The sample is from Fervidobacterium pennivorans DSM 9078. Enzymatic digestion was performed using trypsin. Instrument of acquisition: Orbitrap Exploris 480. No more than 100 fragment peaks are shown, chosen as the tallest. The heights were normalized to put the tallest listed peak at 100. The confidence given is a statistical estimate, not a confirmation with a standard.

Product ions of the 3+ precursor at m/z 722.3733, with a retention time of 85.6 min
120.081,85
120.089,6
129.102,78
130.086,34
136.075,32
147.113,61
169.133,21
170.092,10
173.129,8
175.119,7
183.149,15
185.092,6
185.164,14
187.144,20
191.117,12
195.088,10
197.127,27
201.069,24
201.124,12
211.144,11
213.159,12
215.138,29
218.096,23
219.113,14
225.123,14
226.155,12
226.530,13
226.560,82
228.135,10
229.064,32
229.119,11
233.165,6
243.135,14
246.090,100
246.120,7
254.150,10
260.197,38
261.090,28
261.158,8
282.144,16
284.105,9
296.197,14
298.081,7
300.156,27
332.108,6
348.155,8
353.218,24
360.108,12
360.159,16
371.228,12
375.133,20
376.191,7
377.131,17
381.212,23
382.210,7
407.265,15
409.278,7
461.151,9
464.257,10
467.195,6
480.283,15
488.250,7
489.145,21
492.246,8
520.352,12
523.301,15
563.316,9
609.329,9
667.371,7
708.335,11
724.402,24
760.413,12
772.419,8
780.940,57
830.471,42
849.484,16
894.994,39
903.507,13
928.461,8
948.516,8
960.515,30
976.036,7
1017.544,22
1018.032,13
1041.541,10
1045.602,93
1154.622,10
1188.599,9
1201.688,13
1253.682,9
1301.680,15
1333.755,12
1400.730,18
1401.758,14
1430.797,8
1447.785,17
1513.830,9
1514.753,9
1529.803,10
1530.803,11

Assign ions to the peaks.
147.113 y1, 260.197 y2, 407.265 y3, 520.352 y4, 1333.755 y11, 667.371 y11^2+, 1447.785 y12, 724.402 y12^2+, 780.940 y13^2+, 830.471 y14^2+, 894.994 y15^2+, 960.515 y16^2+, 1017.544 y17^2+, 246.090 b2, 377.131 b3, 129.102 y1-18, 130.086 y1-17, 772.419 y13-17^2+, 229.064 b2-17, 360.108 b3-17, 489.145 b4-17, 218.096 a2, 360.159 int. MEV, 375.133 int. NME, 120.081 imm(F)

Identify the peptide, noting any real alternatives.
MNMEVLNSQALREELFIK
Confidence: 0.99